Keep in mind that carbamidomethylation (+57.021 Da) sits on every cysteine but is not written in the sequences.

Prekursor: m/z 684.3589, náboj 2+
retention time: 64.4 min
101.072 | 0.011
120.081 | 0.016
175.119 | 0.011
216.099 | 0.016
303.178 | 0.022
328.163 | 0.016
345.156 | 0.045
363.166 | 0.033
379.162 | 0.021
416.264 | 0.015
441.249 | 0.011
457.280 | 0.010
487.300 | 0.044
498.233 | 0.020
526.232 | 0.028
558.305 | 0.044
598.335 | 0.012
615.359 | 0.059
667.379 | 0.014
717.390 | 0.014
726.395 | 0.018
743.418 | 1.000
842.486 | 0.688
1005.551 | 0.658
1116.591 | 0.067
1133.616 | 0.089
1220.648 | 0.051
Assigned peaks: 175.119 y1 | 303.178 y3 | 416.264 y4 | 487.300 y5 | 615.359 y6 | 743.418 y8 | 842.486 y9 | 1005.551 y10 | 1133.616 y11 | 1220.648 y12 | 363.166 b3 | 526.232 b4 | 598.335 y6-NH3 | 726.395 y8-NH3 | 1116.591 y11-NH3 | 345.156 b3-H2O | 498.233 a4 | 216.099 internal SQ | 328.163 internal GAQA | 379.162 internal SQY | 101.072 imm. Q | 120.081 imm. F
Best match: FSQYVGAQAIAGR
Estimated confidence: 0.99
Other contenders: n/a
Modified residues: none; Molecular formula: C61H94N18O18; Bonds covered: 10 of 12; From protein: Small ribosomal subunit protein uS2 (Q8MPF7); Protein positions: 91-103; Taxon: Toxoplasma gondii; Measured neutral mass: 1366.703 Da; Order not shown by the fragments: G6-A7, A11-G12

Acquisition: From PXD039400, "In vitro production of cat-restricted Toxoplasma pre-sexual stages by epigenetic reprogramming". Species listed for the study: Homo sapiens and Toxoplasma gondii RH. Experimental condition: strain: RH AP2XII-1 mAID / AP2XI-2 mAID; material: infected human foreskin fibroblast cells; genotype: AP2XII-1 and AP2XI-2 conditional double knockdown (auxin-inducible degron); treatment: indole-3-acetic acid (AP2 depletion); time: 48 h; medium: DMEM with 10% fetal bovine serum. Digested with trypsin. The instrument used was Q Exactive HF.